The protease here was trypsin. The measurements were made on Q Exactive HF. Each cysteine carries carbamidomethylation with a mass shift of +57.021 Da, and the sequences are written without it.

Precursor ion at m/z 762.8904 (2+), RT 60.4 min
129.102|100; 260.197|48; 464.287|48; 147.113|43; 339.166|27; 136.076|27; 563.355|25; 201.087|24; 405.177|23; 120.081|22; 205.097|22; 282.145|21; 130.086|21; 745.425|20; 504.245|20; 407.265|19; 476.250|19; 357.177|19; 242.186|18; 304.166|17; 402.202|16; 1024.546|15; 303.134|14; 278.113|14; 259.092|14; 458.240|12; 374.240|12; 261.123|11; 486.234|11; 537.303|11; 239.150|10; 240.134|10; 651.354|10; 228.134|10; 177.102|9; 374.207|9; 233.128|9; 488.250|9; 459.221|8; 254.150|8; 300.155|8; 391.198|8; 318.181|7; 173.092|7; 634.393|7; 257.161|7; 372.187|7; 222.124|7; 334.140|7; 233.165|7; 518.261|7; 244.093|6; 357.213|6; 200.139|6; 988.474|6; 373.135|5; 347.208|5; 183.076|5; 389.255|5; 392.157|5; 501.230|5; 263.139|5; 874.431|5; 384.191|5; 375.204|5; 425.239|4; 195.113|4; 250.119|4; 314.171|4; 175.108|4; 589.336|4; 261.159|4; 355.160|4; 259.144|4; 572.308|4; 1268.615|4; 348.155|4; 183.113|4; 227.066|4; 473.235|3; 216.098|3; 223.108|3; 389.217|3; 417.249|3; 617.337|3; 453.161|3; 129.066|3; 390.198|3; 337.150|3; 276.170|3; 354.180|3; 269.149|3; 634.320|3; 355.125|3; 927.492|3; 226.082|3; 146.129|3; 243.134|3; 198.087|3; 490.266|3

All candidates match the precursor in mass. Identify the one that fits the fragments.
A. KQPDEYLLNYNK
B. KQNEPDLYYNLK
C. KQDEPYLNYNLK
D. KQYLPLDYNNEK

KQDEPYLNYNLK, choice C.

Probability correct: 99%
Interpreted peaks:
  129.10 y1-H2O
  130.09 y1-NH3
  136.08 Y immonium
  147.11 y1
  239.15 b2-H2O
  240.13 b2-NH3
  242.19 y2-H2O
  257.16 b2
  260.20 y2
  354.18 b3-H2O
  355.13 internal-QDE-H2O
  355.16 b3-NH3
  357.21 y3-NH3
  372.19 b3
  373.14 internal-QDE
  374.21 y6-NH3++
  374.24 y3
  391.20 internal-YLN
  392.16 internal-NYN
  473.24 a4
  488.25 internal-PYLN
  501.23 b4
  537.30 y4
  634.32 y5-NH3
  874.43 b7
  927.49 y7
  988.47 b8
  1024.55 y8
  1268.62 y10